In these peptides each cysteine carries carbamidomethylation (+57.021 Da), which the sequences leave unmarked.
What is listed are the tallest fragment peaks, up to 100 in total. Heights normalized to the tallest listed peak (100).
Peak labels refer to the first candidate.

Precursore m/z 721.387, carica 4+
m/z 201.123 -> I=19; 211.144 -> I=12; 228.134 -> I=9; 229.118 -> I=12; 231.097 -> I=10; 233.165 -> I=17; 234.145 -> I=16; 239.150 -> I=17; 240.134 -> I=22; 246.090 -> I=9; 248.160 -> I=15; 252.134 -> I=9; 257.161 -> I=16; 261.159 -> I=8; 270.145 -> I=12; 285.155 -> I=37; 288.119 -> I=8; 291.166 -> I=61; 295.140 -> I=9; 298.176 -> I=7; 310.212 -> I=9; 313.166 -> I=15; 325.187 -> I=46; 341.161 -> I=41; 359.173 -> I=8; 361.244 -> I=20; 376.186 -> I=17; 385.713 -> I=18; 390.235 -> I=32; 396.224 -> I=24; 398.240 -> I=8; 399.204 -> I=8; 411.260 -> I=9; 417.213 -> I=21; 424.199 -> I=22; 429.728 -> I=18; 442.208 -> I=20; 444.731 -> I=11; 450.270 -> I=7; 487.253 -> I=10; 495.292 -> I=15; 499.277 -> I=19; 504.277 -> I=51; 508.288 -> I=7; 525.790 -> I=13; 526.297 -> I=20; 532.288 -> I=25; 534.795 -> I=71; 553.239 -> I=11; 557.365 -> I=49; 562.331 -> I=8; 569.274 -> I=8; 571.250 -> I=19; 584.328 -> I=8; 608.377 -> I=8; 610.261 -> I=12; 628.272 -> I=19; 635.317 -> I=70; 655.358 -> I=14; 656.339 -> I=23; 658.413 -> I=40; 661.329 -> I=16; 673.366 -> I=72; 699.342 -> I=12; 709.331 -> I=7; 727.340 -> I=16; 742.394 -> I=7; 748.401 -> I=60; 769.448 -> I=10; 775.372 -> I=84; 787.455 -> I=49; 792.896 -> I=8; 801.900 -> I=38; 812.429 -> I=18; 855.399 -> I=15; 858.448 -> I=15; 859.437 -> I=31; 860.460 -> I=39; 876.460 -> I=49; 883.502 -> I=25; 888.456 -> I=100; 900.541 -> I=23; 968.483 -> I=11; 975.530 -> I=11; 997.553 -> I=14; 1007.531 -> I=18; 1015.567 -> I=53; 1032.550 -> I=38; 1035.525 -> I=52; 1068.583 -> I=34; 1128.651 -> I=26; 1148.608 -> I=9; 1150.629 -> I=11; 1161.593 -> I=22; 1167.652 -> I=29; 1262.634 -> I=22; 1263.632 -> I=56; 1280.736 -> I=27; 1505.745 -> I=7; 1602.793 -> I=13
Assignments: 234.145: y2, 291.166: y3, 390.235: y4, 504.277: y5, 635.317: y6, 748.401: y7, 876.460: y8, 975.530: y9, 1032.550: y10, 1161.593: y11, 1262.634: y12, 1505.745: y14, 1602.793: y15, 801.900: y15²⁺, 858.448: y16²⁺, 257.161: b2, 526.297: b5, 673.366: b6, 385.713: b7²⁺, 883.502: b8, 997.553: b9, 499.277: b9²⁺, 1068.583: b10, 534.795: b10²⁺, 1167.652: b11, 584.328: b11²⁺, 1280.736: b12, 487.253: y5-NH3, 859.437: y8-NH3, 429.728: y8-H2O²⁺, 792.896: y15-H2O²⁺, 239.150: b2-H2O, 240.134: b2-NH3, 508.288: b5-H2O, 655.358: b6-H2O, 656.339: b6-NH3, 525.790: b10-H2O²⁺, 1150.629: b11-NH3, 211.144: int(PL), 228.134: int(LN), 231.097: int(TE), 246.090: int(MN), 252.134: int(PAT-H2O), 270.145: int(PAT), 285.155: int(NAV), 288.119: int(TEG), 310.212: int(VIP), 325.187: int(PLN), 341.161: int(PGW), 359.173: int(LMN), 396.224: int(PLNA), 398.240: int(LNAV), 417.213: int(PATF), 442.208: int(PGWT), 495.292: int(PLNAV), 571.250: int(PGWTE), 608.377: int(PLNAVI), 628.272: int(PGWTEG)
Best hit: KQPATFPLNAVIPGWTEGVQLMNVGSK
Probability: 99%
Mods: none
Bond coverage: 21 of 26
Residues the ladder does not order: K1-Q2, P3-T5, G14-W15, S26-K27
Looks chimeric with: RFLDENLFLDIETPVLTK (3+, m/z 721.73): 248.160: y2, 361.244: y3, 532.288: b4, 557.365: y5, 658.413: y6, 661.329: b5, 775.372: b6, 787.455: y7, 888.456: b7, 900.541: y8, 1015.567: y9, 1035.525: b8, 1128.651: y10, 1148.608: b9, 1263.632: b10

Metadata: Sample species: Aliivibrio salmonicida LFI1238. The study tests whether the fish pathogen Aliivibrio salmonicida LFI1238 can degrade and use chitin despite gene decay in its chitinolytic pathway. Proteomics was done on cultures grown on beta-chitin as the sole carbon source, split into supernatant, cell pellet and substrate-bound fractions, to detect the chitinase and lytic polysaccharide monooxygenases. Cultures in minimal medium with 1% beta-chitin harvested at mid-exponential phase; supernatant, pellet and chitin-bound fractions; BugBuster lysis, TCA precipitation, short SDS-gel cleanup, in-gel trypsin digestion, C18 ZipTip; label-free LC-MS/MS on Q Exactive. Recorded for this sample: strain: LFI1238; medium: minimal medium with 1% beta-chitin as sole carbon source; time: mid-exponential phase. The peptides result from digestion with trypsin. These are HCD spectra acquired on Q Exactive.